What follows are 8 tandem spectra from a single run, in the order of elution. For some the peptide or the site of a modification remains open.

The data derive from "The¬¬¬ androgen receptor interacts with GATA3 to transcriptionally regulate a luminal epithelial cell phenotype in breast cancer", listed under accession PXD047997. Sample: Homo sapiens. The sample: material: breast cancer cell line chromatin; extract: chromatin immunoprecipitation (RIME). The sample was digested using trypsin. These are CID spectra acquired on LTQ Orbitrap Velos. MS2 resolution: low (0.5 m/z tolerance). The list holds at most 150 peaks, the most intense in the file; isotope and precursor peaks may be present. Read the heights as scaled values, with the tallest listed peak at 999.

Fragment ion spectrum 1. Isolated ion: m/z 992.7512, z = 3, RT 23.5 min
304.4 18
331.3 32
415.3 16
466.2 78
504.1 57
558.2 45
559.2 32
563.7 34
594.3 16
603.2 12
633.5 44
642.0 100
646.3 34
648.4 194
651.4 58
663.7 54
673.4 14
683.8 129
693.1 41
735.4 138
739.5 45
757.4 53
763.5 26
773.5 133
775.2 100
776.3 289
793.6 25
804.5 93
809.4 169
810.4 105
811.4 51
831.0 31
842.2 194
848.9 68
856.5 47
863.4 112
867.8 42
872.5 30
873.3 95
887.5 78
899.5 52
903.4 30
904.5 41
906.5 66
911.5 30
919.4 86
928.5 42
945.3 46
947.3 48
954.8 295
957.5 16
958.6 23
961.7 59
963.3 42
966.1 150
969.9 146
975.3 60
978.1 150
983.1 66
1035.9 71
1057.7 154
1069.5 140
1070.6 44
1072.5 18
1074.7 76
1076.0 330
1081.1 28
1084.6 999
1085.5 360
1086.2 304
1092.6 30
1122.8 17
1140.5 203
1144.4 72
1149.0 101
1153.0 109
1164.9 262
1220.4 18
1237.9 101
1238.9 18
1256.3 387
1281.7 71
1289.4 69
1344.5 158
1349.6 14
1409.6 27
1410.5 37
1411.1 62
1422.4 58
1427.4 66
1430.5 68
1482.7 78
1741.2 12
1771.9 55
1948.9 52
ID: QSSYSQQPYNNQGQQQN(deam)MESSGSQGGR
Conf.: 0.40
Other contenders: QSSYSQQPYNNQGQQQ(deam)NMESSGSQGGR (0.15); QSSYSQQPYNN(deam)QGQQQNMESSGSQGGR (0.10); QSSYSQQPYNNQGQQ(deam)QNMESSGSQGGR (0.10); anything else (0.25)
The fragments leave the site open.
Neutral mass: 2975.232 Da
Assigned peaks for the leading candidate: 466.2 (b4), 504.1 (y5), 648.4 (y7), 683.8 (y13++), 735.4 (y8), 776.3 (y15++), 809.4 (b7), 810.4 (b7 13C), 906.5 (b8), 954.8 (y18++), 1035.9 (y19++), 1069.5 (b9), 1070.6 (b9 13C), 1084.6 (y20++), 1092.6 (y11-H2O), 1149.0 (y21++), 1164.9 (b20++), 1256.3 (y23++), 1344.5 (b24++), 1482.7 (b13)

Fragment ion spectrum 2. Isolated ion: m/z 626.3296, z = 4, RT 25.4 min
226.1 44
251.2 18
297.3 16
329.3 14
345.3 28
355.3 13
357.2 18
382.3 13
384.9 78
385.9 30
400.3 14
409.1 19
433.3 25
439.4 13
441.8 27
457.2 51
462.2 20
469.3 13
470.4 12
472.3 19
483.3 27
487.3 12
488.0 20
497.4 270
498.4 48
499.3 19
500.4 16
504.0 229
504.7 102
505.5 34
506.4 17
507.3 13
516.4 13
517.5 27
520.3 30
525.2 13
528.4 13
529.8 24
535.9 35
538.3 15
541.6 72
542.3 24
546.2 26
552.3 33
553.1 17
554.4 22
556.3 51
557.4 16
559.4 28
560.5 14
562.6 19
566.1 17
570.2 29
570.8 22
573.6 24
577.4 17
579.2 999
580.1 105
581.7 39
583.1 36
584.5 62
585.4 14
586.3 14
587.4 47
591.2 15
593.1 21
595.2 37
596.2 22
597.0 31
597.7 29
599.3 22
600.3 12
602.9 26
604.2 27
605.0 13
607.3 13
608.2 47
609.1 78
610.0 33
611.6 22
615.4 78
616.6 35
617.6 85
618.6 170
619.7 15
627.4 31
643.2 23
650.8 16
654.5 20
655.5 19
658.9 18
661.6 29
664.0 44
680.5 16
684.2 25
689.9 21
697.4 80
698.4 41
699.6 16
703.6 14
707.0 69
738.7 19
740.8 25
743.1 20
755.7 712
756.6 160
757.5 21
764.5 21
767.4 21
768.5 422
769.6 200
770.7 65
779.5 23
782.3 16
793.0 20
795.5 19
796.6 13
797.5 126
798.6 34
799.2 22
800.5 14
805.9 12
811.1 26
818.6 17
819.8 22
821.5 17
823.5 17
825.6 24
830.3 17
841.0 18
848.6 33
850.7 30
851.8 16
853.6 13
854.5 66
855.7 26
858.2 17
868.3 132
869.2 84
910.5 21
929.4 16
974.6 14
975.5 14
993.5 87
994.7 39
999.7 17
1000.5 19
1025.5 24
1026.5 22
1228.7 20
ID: RGAEGILAPQPPPPQQHQERPGAA
Conf.: 0.75
Other contenders: anything else (0.25)
Neutral mass: 2501.289 Da
Assigned peaks: 497.4 (b10++ or y9++), 504.0 (y14+++), 579.2 (y16+++), 584.5 (b6), 585.4 (b6 13C), 755.7 (y14++ or b15++), 768.5 (b8), 769.6 (b8 13C), 868.3 (y16++), 993.5 (y9 or b10)

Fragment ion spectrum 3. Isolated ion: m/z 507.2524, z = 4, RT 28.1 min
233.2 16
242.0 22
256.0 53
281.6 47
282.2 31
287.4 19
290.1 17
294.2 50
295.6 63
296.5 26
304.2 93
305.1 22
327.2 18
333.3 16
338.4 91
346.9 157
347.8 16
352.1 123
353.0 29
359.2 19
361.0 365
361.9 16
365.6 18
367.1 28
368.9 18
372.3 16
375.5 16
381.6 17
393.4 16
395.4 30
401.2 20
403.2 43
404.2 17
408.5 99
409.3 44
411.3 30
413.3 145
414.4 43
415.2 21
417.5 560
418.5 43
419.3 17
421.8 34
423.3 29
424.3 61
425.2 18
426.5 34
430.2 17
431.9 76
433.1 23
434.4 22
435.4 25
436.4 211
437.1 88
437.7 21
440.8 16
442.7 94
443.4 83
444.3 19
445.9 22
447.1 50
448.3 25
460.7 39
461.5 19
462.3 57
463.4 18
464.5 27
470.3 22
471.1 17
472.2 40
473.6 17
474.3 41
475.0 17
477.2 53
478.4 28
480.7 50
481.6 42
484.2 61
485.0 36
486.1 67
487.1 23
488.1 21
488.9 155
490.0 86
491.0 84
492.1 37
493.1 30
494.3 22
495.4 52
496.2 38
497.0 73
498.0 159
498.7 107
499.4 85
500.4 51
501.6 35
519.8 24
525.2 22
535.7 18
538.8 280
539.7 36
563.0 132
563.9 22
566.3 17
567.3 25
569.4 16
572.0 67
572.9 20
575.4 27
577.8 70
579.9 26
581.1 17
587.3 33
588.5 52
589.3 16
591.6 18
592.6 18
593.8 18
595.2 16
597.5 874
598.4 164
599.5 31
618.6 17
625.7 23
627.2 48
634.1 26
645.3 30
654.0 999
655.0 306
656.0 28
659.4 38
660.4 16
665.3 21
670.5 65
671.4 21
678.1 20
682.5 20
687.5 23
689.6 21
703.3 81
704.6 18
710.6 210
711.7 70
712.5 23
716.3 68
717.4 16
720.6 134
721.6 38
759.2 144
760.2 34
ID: QRQPPLLGDHPAEYGGPHG
Conf.: 0.99
Other contenders: nothing close
Modified residues: none
Calculated mass: 2024.9817 Da
Bonds covered: 8 of 18
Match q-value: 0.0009
From protein: Heterogeneous nuclear ribonucleoprotein L (HNRNPL, P14866)
Position in protein: 304-322
Organism: Homo sapiens
Neutral mass: 2024.980 Da
Assigned peaks: 304.2 (b5++), 361.0 (b6++), 413.3 (b3), 414.4 (b3 13C), 417.5 (b7++), 436.4 (y13+++), 442.7 (y9++), 538.8 (y16+++), 563.0 (b10-H2O++), 587.3 (y6), 597.5 (y12++), 654.0 (y13++), 703.3 (b6-NH3), 710.6 (y14++), 716.3 (y7), 717.4 (y7 13C), 720.6 (b13++ or b6), 759.2 (y15++)

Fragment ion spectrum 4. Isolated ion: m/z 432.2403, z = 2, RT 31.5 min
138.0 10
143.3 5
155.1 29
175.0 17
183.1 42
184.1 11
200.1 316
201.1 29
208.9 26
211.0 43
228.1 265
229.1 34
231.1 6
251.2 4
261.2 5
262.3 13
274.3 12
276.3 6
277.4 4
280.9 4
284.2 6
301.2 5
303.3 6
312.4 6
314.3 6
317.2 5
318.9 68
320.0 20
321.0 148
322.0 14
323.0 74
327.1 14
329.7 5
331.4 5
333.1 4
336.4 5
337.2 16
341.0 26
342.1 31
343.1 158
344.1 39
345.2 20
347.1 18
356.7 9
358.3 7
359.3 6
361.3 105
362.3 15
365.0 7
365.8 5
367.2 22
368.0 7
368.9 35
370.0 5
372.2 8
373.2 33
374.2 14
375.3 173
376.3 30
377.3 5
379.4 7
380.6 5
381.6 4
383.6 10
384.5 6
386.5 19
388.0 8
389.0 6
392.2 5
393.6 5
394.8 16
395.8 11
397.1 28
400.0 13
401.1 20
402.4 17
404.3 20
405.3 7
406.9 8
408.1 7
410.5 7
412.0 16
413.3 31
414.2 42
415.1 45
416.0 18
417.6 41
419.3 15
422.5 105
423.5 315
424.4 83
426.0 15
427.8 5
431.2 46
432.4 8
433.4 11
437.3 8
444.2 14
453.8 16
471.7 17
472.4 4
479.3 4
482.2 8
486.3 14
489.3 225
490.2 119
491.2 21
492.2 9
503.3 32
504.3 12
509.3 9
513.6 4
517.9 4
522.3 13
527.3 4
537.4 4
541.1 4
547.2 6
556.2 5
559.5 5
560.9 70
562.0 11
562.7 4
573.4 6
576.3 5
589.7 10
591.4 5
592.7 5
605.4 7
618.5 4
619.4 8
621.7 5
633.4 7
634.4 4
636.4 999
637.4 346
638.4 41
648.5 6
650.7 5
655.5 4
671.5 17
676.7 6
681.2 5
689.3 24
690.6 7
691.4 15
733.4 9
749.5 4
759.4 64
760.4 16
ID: NLFQSVR
Conf.: 0.98
Other contenders: nothing close
Modified residues: none
Calculated mass: 862.4661 Da
Bonds covered: 4 of 6
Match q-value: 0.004
From protein: Androgen receptor (AR, P10275)
Position in protein: 25-31
Organism: Homo sapiens
Neutral mass: 862.466 Da
Assigned peaks: 200.1 (a2), 228.1 (b2), 361.3 (y3), 362.3 (y3 13C), 375.3 (b3), 376.3 (b3 13C), 423.5 (precursor-H2O++), 489.3 (y4), 503.3 (b4), 504.3 (b4 13C), 636.4 (y5), 637.4 (y5 13C), 689.3 (b6)

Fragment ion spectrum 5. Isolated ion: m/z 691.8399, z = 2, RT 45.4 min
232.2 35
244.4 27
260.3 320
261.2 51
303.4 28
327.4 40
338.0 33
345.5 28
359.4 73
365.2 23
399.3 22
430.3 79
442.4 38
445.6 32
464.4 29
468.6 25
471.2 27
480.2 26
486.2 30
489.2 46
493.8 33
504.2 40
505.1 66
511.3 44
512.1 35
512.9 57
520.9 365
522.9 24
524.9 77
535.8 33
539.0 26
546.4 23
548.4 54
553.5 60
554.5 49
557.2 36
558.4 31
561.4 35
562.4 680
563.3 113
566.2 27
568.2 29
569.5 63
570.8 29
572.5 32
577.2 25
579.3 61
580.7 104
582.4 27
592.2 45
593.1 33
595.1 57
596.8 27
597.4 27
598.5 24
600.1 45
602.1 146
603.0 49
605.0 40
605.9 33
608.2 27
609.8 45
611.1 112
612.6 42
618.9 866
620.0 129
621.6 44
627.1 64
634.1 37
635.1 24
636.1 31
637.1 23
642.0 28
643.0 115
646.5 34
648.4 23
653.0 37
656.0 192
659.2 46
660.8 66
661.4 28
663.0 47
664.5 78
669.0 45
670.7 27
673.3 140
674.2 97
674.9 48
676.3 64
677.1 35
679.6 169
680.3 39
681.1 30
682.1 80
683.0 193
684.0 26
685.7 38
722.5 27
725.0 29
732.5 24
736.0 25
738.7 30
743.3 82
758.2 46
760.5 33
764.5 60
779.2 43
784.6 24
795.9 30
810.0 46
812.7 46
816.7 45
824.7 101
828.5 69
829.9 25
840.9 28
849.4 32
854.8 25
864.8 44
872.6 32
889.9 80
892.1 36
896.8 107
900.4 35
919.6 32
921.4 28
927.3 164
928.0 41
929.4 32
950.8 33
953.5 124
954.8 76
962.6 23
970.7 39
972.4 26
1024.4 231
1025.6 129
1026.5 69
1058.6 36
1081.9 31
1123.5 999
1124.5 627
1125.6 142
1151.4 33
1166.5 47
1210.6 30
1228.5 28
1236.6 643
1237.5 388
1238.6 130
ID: NLHVDDQMAVIQ
Conf.: 0.99
Other contenders: nothing close
Modified residues: none
Calculated mass: 1381.6660 Da
Bonds covered: 6 of 11
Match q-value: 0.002
From protein: Androgen receptor (AR, P10275)
Position in protein: 728-739
Organism: Homo sapiens
Neutral mass: 1381.665 Da
Assigned peaks: 260.3 (y2), 365.2 (b3), 430.3 (y4), 562.4 (b10++ or b5-NH3), 579.3 (b5), 618.9 (b11++), 676.3 (b6-H2O), 677.1 (b6-H2O 13C), 683.0 (precursor-H2O++), 953.5 (b8), 1024.4 (b9), 1025.6 (b9 13C), 1123.5 (b10), 1124.5 (b10 13C), 1236.6 (b11), 1237.5 (b11 13C)

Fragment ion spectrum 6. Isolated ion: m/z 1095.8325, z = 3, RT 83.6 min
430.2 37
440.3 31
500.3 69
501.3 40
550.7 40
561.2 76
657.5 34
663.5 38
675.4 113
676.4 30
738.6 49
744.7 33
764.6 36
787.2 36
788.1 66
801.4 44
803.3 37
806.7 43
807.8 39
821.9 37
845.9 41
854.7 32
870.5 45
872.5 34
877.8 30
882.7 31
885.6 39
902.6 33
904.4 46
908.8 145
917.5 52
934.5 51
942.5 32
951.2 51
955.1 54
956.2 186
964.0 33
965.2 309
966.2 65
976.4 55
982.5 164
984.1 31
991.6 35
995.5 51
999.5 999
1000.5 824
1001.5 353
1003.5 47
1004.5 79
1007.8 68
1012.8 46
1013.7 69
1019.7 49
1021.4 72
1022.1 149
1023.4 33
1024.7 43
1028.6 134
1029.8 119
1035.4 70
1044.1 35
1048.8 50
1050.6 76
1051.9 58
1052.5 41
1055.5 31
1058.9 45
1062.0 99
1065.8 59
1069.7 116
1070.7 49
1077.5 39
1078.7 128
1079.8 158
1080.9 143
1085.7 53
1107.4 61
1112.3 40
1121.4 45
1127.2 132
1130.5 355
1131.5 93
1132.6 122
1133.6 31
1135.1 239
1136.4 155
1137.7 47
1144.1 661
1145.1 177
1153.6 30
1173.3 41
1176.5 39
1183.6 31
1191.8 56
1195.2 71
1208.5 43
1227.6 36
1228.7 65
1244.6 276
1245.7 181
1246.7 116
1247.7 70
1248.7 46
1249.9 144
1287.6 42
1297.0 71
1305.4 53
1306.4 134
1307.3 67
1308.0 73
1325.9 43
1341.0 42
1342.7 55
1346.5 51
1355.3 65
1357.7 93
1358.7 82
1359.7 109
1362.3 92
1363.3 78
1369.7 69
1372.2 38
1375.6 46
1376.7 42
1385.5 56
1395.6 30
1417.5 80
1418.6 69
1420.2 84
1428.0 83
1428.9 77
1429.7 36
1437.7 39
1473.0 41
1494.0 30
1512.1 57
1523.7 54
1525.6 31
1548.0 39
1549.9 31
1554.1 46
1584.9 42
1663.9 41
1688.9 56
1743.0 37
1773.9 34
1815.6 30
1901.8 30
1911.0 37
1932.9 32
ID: ADN(deam)NFNKEQQN(deam)AFYEILNMPNLNEEQR
Conf.: 0.15
Other contenders: ADNN(deam)FNKEQQN(deam)AFYEILNMPNLNEEQR (0.15); ADNNFN(deam)KEQQN(deam)AFYEILNMPNLNEEQR (0.10); ADN(deam)NFN(deam)KEQQNAFYEILNMPNLNEEQR (0.10); anything else (0.50)
The fragments leave the site open.
Neutral mass: 3284.476 Da
Assigned peaks for the leading candidate: 561.2 (y4), 675.4 (y5), 676.4 (y5 13C), 908.8 (b15++ or y22+++), 934.5 (b8), 965.2 (b16++), 999.5 (y8), 1069.7 (b18-H2O++), 1078.7 (b18++), 1130.5 (y9), 1131.5 (y9 13C), 1135.1 (b19-H2O++), 1144.1 (b19++), 1244.6 (y10), 1245.7 (y10 13C), 1249.9 (b21++), 1306.4 (b22++), 1357.7 (y11), 1358.7 (y11 13C), 1362.3 (y22++), 1428.0 (b24++), 1523.7 (b13), 1815.6 (b15)

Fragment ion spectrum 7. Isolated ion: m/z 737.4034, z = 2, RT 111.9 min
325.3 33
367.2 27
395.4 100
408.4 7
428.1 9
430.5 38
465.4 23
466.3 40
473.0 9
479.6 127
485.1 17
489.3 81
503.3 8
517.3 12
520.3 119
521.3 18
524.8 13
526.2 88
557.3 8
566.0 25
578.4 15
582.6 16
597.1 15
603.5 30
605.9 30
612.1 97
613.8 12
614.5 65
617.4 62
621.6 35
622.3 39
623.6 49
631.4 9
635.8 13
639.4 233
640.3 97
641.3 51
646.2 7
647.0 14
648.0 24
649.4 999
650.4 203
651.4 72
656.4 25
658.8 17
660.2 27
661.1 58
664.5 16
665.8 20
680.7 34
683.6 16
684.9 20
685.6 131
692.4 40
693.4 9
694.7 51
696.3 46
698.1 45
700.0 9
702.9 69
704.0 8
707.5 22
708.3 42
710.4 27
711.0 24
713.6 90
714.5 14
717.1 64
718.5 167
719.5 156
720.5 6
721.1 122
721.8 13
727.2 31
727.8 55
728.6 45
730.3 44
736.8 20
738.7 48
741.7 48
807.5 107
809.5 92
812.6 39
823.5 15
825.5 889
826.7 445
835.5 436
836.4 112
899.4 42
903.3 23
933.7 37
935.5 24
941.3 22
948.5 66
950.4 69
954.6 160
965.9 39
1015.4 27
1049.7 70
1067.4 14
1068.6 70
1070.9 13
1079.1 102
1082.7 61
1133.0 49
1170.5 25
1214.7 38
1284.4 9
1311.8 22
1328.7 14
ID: VSEPLLWELFLQ
Conf.: 0.99
Other contenders: nothing close
Modified residues: none
Calculated mass: 1472.7915 Da
Bonds covered: 5 of 11
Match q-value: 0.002
From protein: Splicing factor 3B subunit 4 (SF3B4, Q15427)
Position in protein: 24-35
Organism: Homo sapiens
Neutral mass: 1472.792 Da
Assigned peaks: 520.3 (y4), 521.3 (y4 13C), 526.2 (b5), 639.4 (b6), 640.3 (b6 13C), 649.4 (y5), 650.4 (y5 13C), 807.5 (b7-H2O), 825.5 (b7), 826.7 (b7 13C), 835.5 (y6), 836.4 (y6 13C), 948.5 (y7), 954.6 (b8), 1049.7 (b9-H2O), 1214.7 (b10)

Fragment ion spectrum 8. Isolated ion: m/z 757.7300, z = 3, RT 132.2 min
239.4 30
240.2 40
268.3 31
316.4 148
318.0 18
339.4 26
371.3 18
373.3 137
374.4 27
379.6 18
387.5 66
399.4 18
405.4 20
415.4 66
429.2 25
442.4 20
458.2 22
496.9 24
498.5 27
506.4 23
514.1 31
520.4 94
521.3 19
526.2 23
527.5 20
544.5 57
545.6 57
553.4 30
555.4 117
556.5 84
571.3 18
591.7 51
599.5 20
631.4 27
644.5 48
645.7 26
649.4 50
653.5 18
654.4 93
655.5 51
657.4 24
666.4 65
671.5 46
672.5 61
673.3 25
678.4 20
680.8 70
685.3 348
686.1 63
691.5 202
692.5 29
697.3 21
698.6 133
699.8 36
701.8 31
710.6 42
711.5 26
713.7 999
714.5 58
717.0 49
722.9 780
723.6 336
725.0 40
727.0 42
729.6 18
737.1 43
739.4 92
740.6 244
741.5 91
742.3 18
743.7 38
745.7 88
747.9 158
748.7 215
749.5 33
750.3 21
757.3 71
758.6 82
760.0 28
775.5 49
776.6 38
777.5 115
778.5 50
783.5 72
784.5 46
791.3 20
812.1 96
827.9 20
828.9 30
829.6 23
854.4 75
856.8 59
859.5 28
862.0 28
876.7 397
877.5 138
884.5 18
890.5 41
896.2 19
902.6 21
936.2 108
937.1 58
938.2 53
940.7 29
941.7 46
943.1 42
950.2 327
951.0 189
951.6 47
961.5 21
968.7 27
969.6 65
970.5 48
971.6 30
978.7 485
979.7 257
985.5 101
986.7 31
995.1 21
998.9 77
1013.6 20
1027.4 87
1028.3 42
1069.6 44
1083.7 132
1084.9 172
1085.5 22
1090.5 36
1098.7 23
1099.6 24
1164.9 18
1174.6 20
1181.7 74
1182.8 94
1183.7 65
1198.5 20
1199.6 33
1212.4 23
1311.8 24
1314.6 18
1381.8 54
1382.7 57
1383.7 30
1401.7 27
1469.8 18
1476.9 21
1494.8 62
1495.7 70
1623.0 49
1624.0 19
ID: GLIDGVVEADLVEALQEFGPIS
Conf.: 0.90
Other contenders: nothing close
Modified residues: none
Calculated mass: 2270.1682 Da
Bonds covered: 15 of 21
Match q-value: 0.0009
From protein: Heterogeneous nuclear ribonucleoprotein L (HNRNPL, P14866)
Position in protein: 108-129
Organism: Homo sapiens
Neutral mass: 2270.168 Da
Assigned peaks: 316.4 (y3 or y6-H2O++), 373.3 (y4), 374.4 (y4 13C), 520.4 (y5), 521.3 (y5 13C), 555.4 (b6), 631.4 (y6-H2O), 649.4 (y6), 654.4 (b7), 655.5 (b7 13C), 691.5 (b14++), 747.9 (b15++), 777.5 (y7), 778.5 (y7 13C), 783.5 (b8), 784.5 (b8 13C), 812.1 (b16++), 854.4 (b9), 876.7 (b17++), 890.5 (y8), 950.2 (b18++), 961.5 (y9), 969.6 (b10), 970.5 (b10 13C), 978.7 (b19++), 1027.4 (b20++), 1083.7 (b21++), 1181.7 (b12), 1381.8 (b14), 1382.7 (b14 13C), 1476.9 (b15-H2O), 1494.8 (b15), 1495.7 (b15 13C), 1623.0 (b16), 1624.0 (b16 13C)